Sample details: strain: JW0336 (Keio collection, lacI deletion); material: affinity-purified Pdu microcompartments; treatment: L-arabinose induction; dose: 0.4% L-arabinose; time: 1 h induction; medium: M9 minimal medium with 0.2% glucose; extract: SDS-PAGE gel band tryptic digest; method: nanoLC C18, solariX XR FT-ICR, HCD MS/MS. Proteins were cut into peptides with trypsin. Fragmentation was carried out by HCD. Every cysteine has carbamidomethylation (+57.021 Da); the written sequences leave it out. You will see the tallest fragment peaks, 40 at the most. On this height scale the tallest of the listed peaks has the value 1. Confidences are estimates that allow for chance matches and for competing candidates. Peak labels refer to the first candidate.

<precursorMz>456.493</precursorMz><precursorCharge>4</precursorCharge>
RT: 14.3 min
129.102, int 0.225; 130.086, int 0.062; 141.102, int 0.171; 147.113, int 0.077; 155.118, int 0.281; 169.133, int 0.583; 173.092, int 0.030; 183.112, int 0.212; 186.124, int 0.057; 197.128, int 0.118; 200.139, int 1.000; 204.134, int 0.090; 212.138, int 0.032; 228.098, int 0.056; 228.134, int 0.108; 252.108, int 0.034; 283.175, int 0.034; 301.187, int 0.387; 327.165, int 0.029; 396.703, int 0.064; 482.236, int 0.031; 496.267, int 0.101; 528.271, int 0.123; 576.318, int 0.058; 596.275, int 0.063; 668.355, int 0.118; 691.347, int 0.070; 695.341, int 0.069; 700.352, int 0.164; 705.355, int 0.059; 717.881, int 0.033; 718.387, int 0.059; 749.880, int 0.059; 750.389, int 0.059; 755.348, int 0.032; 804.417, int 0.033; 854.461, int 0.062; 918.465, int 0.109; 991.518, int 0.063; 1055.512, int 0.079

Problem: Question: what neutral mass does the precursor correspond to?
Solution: Taking the proton mass 1.00728 off the m/z and then multiplying by 4 gives 1821.943 Da.

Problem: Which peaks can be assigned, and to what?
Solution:
y1: 147.113
y2: 204.134
y3: 301.187
y5: 576.318
y6: 705.355
y7: 804.417
y8: 918.465
y9: 1055.512
y9^2: 528.271
y13^2: 700.352
y14^2: 749.880
b2: 228.134
y1-H2O: 129.102
y1-NH3: 130.086
y2-H2O: 186.124
y3-H2O: 283.175
y9-CH4SO^2: 496.267
y13-CH4SO^2: 668.355
y13-H2O^2: 691.347
a2: 200.139
internal PV-CO: 169.133
internal PV: 197.128
internal HN: 252.108

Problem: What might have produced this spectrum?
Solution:
1) NIPVGSTVHNVEM[+15.9949]KPGK, near certain

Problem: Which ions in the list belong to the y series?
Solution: y1, y2, y3, y5, y6, y7, y8, y9, y13 and y14.